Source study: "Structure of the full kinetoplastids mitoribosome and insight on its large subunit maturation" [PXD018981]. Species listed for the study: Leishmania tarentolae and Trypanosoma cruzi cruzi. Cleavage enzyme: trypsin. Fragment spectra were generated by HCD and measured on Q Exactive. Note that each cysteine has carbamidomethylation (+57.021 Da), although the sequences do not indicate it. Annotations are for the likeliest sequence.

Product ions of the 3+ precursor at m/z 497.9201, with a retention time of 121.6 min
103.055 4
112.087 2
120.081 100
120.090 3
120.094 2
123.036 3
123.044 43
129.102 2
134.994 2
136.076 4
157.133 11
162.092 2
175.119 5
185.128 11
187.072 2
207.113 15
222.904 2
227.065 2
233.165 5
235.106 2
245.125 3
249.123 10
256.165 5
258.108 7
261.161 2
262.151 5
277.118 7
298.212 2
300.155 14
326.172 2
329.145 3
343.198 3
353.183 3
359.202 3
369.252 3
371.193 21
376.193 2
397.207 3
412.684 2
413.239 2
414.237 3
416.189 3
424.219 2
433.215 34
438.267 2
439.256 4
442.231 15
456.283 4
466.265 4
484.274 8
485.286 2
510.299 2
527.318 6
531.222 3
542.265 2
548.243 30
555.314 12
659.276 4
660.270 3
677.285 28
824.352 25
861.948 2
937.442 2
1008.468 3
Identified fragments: 175.119 [y_1], 262.151 [y_2], 376.193 [y_3], 433.215 [y_4], 548.243 [y_5], 677.285 [y_6], 824.352 [y_7], 412.684 [y_7^2], 937.442 [y_8], 1008.468 [y_9], 185.128 [b_2], 300.155 [b_3], 371.193 [b_4], 484.274 [b_5], 555.314 [b_6], 245.125 [y_2-NH3], 416.189 [y_4-NH3], 659.276 [y_6-H2O], 353.183 [b_4-H2O], 466.265 [b_5-H2O], 157.133 [a_2], 343.198 [a_4], 456.283 [a_5], 527.318 [a_6], 187.072 [internal-AD], 233.165 [internal-IF-CO], 249.123 [internal-FE-CO], 256.165 [internal-AIA], 258.108 [internal-ADA], 261.161 [internal-IF], 277.118 [internal-FE], 298.212 [internal-IAI], 369.252 [internal-AIAI], 112.087 [imm. R-NH3], 120.081 [imm. F]
Ranking:
* LADAIAIFEDGNSR, 0.99
PTMs: none; Chemical formula: C64H102N18O23; Error: +1.3 ppm; Share of listed intensity explained: 74%; Backbone bonds with an ion: 12 of 13